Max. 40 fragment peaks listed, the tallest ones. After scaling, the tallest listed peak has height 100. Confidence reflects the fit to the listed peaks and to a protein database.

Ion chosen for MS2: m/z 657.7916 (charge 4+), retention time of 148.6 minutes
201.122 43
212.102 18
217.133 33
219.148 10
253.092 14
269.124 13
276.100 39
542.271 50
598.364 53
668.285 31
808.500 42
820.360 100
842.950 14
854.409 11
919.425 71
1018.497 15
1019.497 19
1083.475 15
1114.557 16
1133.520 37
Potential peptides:
1. M(+15.99)QPFDSGHDDLVHDVVYDFYGR (90%)
Modifications: oxidation on M1
Bonds covered: 6 of 21
Species: Saccharomyces cerevisiae
Marked peaks:
201.122 43 none
212.102 18 b2-CH4SO
217.133 33 none
219.148 10 none
253.092 14 int. HD
269.124 13 none
276.100 39 b2
542.271 50 y4
598.364 53 none
668.285 31 none
808.500 42 none
820.360 100 y6
842.950 14 none
854.409 11 none
919.425 71 y7
1018.497 15 y8
1019.497 19 none
1083.475 15 none
1114.557 16 none
1133.520 37 y9

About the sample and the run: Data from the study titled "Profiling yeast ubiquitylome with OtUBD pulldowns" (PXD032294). In terms of species, the sample is from Saccharomyces cerevisiae. The study tests an affinity resin built from a high-affinity ubiquitin-binding domain (OtUBD) for enriching ubiquitylated proteins from budding yeast lysates. One experiment compares OtUBD resin with a control resin under native and denaturing lysis. A second compares OtUBD-enriched ubiquitylomes of wild-type yeast with E3 ligase deletion strains (bre1Δ, pib1Δ) by label-free quantitation. Sample conditions: material: whole cell lysate, affinity pulldown eluate; medium: YPD; time: mid-exponential phase. enzyme=trypsin. Instrument: Q Exactive.